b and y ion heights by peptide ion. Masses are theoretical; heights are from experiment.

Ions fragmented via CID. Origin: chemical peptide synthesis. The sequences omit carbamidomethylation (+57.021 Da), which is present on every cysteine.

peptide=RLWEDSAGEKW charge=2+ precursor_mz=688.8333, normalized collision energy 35
205.097,165 "y1"
270.192,208 "b2"
333.192,1197 "y2"
339.166,21 "y6++"
350.674,18 "b5++"
394.190,18 "b6++"
429.709,62 "b7++"
456.272,424 "b3"
458.220,81 "b8++"
461.201,74 "y8++"
462.235,124 "y3"
519.256,432 "y4"
522.741,81 "b9++"
554.241,30 "y9++"
585.314,1274 "b4"
586.788,658 "b10++"
590.293,252 "y5"
610.783,29 "y10++"
677.325,1986 "y6"
700.341,4204 "b5"
787.373,794 "b6"
792.352,496 "y7"
858.410,2375 "b7"
915.432,1864 "b8"
921.395,145 "y8"
1044.474,10000 "b9"
1107.474,130 "y9"
1172.569,1970 "b10"
1220.558,131 "y10"

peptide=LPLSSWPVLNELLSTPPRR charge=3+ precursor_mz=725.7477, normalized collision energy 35
211.144,170 "b2"
263.166,67 "y4++"
324.228,218 "b3"
331.220,32 "y2"
357.206,54 "y6++"
411.260,236 "b4"
428.273,105 "y3"
470.290,226 "y8++"
498.292,348 "b5"
525.326,257 "y4"
534.812,123 "y9++"
591.833,166 "y10++"
626.373,277 "y5"
648.375,297 "y11++"
684.372,660 "b6"
697.909,1759 "y12++"
713.405,1802 "y6"
746.436,7666 "y13++"
781.424,190 "b7"
826.489,248 "y7"
839.475,2517 "y14++"
880.493,315 "b8"
882.991,4446 "y15++"
926.507,10000 "y16++"
939.573,187 "y8"
983.049,7607 "y17++"
993.577,171 "b9"
1001.062,311 "b18++"
1031.576,1328 "y18++"
1068.616,34 "y9"
1107.620,53 "b10"
1182.659,8 "y10"
1236.662,96 "b11"
1295.743,13 "y11"
1349.746,47 "b12"
1462.830,10 "b13"
1549.862,4 "b14"
1650.910,12 "b15"
1677.943,18 "y14"

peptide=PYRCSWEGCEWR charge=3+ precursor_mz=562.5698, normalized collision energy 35
175.119,249 "y1"
181.103,16 "y2++"
209.116,62 "b3++"
261.123,264 "b2"
289.131,138 "b4++"
325.639,410 "y4++"
332.647,149 "b5++"
354.150,374 "y5++"
361.198,4260 "y2"
417.224,1085 "b3"
418.671,333 "y6++"
425.687,3350 "b6++"
490.208,8970 "b7++"
490.241,8970 "y3"
511.711,263 "y7++"
518.719,1180 "b8++"
555.227,118 "y8++"
577.255,308 "b4"
598.734,572 "b9++"
635.242,188 "y9++"
650.271,1737 "y4"
663.255,3188 "b10++"
664.287,1438 "b5"
707.293,10000 "y5"
713.293,2725 "y10++"
756.295,265 "b11++"
794.825,3508 "y11++"
836.336,3611 "y6"
850.366,2074 "b6"
979.409,870 "b7"
1022.415,243 "y7"
1036.431,229 "b8"
1109.447,42 "y8"
1196.461,40 "b9"
1269.478,7 "y9"
1325.504,29 "b10"

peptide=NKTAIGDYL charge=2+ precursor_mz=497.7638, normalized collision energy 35
208.119,142 "b4++"
243.145,1774 "b2"
293.171,16 "b6++"
295.165,3567 "y2"
344.193,392 "b3"
350.685,338 "b7++"
410.192,640 "y3"
415.230,2039 "b4"
432.217,4431 "b8++"
440.742,2485 "y8++"
467.214,4822 "y4"
528.314,10000 "b5"
580.298,2283 "y5"
585.336,855 "b6"
651.335,459 "y6"
700.362,5068 "b7"
752.383,5137 "y7"
863.426,5371 "b8"
880.477,158 "y8"

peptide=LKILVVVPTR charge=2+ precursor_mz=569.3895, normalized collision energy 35
175.119,769 "y1"
242.186,3474 "b2"
276.167,244 "y2"
284.215,203 "b5++"
286.182,65 "y5++"
335.716,133 "y6++"
355.270,3162 "b3"
373.219,3281 "y3"
383.283,1268 "b7++"
392.258,65 "y7++"
431.810,278 "b8++"
448.800,198 "y8++"
468.354,2700 "b4"
472.288,3750 "y4"
482.334,1693 "b9++"
512.847,1947 "y9++"
571.356,27 "y5"
666.491,3352 "b6"
670.425,6045 "y6"
765.560,2405 "b7"
783.509,7080 "y7"
862.612,169 "b8"
896.593,10000 "y8"
963.660,243 "b9"
1024.688,304 "y9"

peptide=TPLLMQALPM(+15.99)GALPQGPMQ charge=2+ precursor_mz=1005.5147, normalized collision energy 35
312.192,21 "b3"
375.170,258 "y3"
425.276,94 "b4"
432.191,950 "y4"
556.316,113 "b5"
560.250,105 "y5"
657.302,10000 "y6"
684.375,199 "b6"
755.412,646 "b7"
770.387,2020 "y7"
841.424,275 "y8"
868.496,5054 "b8"
898.445,349 "y9"
965.549,211 "b9"
1045.480,71 "y10"
1112.584,278 "b10"
1142.533,8486 "y11"
1169.606,126 "b11"
1240.643,1741 "b12"
1255.617,674 "y12"
1326.654,298 "y13"
1353.727,8931 "b13"
1450.780,55 "b14"
1454.713,187 "y14"
1578.838,645 "b15"
1585.754,125 "y15"
1635.860,262 "b16"
1698.838,62 "y16"
1732.912,2 "b17"
1863.953,27 "b18"

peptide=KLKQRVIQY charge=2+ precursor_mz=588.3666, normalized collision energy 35
182.081,215 "y1"
242.186,688 "b2"
310.140,601 "y2"
327.724,25 "b5++"
339.700,17 "y5++"
370.281,425 "b3"
377.258,293 "b6++"
423.224,282 "y3"
433.800,1254 "b7++"
467.777,2164 "y7++"
497.830,10000 "b8++"
522.292,144 "y4"
524.319,2355 "y8++"
654.441,439 "b5"
678.393,798 "y5"
753.509,1334 "b6"
806.452,1887 "y6"
866.593,3350 "b7"
934.547,2656 "y7"
994.652,339 "b8"
1047.631,1382 "y8"

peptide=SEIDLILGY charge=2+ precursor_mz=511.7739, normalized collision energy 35
182.081,3396 "y1"
217.082,296 "b2"
239.103,2542 "y2"
330.166,882 "b3"
352.187,9526 "y3"
445.193,958 "b4"
465.271,6968 "y4"
558.277,6929 "b5"
578.355,567 "y5"
671.361,10000 "b6"
693.382,567 "y6"
784.445,3584 "b7"
806.466,180 "y7"
841.467,3948 "b8"